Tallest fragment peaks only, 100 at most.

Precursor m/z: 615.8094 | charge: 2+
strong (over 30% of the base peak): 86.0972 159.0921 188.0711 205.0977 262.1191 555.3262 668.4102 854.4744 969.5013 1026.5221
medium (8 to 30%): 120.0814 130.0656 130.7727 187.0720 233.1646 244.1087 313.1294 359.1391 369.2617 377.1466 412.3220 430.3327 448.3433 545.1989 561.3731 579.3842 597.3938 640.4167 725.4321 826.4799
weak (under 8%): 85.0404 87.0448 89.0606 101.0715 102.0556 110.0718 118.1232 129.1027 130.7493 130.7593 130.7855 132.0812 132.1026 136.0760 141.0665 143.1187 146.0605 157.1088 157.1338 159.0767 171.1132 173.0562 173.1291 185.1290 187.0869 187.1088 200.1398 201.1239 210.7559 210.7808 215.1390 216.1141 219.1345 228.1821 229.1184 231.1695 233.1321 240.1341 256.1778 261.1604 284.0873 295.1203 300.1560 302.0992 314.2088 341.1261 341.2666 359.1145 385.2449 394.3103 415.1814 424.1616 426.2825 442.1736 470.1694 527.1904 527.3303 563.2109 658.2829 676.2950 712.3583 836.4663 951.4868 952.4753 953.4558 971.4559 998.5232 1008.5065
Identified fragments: 205.0977 (y1 +W) | 262.1191 (y2 +G) | 377.1466 (y3 +D) | 563.2109 (y5 +GE) | 676.2950 (y6 +L) | 256.1778 (b2 +RV) | 369.2617 (b3 +I) | 426.2825 (b4 +G) | 555.3262 (b5 +E) | 668.4102 (b6 +L) | 725.4321 (b7 +G) | 854.4744 (b8 +E) | 969.5013 (b9 +D) | 1026.5221 (b10 +G) | 187.0869 (y1-H2O) | 244.1087 (y2-H2O) | 359.1391 (y3-H2O) | 545.1989 (y5-H2O) | 658.2829 (y6-H2O) | 836.4663 (b8-H2O) | 951.4868 (b9-H2O) | 952.4753 (b9-NH3) | 1008.5065 (b10-H2O) | 228.1821 (a2) | 341.2666 (a3) | 527.3303 (a5) | 640.4167 (a6) | 826.4799 (a8) | 998.5232 (a10) | 143.1187 (internal-IG-CO) | 159.0767 (internal-GE-CO) | 171.1132 (internal-IG) | 173.0562 (internal-DG) | 187.0720 (internal-GE) | 284.0873 (internal-GED-H2O) | 300.1560 (internal-IGE) | 302.0992 (internal-GED) | 415.1814 (internal-LGED) | 86.0972 (imm L/I) | 102.0556 (imm E) | 159.0921 (imm W)
Rank 1: RVIGELGEDGW
Confidence: 0.99
Modified residues: none
Precursor mass error: +0.2 ppm
Explained intensity: 66%
Backbone bonds with an ion: 9 of 10
Neutral mass: 1229.604 Da
Stretches of unproven order: R1-V2

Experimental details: The specimen is from Homo sapiens. These peptides were analyzed without prior protease digestion. Data acquired on Q Exactive HF.